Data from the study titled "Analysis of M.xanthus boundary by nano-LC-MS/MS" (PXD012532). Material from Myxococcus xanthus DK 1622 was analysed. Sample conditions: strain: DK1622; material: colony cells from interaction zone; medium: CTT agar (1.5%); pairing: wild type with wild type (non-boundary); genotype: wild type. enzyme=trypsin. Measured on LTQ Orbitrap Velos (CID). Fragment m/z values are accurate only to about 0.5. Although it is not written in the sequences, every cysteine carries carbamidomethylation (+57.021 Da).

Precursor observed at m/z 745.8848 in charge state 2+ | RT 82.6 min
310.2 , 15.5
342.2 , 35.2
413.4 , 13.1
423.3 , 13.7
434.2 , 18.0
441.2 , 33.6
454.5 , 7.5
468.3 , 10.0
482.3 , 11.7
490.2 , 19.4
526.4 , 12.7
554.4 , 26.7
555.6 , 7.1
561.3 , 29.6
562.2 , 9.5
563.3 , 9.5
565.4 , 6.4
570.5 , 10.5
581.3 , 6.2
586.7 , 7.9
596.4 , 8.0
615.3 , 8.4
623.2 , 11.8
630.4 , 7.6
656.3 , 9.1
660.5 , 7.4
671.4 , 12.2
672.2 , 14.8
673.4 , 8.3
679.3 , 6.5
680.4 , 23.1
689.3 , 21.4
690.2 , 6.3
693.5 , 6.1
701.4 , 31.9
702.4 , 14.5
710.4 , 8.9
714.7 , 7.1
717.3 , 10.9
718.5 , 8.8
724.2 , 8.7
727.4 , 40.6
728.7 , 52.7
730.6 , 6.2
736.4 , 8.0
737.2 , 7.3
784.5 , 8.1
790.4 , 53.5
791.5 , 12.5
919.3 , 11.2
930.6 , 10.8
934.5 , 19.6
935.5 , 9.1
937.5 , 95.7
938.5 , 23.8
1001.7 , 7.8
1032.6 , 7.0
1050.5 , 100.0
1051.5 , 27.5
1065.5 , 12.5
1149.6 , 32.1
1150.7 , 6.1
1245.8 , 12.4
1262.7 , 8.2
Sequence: MPLVLFTQAGEER (very strong, 99%)
Mods: none | Calculated mass: 1489.7599 Da | Bond coverage: 9 of 12 | From protein: Lipoprotein (MXAN_0822, Q1DE38) | Protein positions: 148-160 | Taxon: Myxococcus xanthus | Precursor neutral mass: 1489.755 Da
Annotated peaks: {"y4": 490.2, "y5": 561.3, "y6": 689.3, "y7": 790.4, "y8": 937.5, "y9": 1050.5, "y10": 1149.6, "y11": 1262.7, "y12^2+": 680.4, "b3": 342.2, "b4": 441.2, "b5": 554.4, "b6": 701.4, "b8": 930.6, "b9": 1001.7, "y9-H2O": 1032.6, "b4-H2O": 423.3, "b7-H2O": 784.5, "a5": 526.4, "y12-H2O^2+ or y6-H2O": 671.4, "y5 iso1": 562.2, "y6 iso1": 690.2, "b6 iso1": 702.4, "y7 iso1": 791.5, "y8 iso1": 938.5, "y9 iso1": 1051.5, "y10 iso1": 1150.7}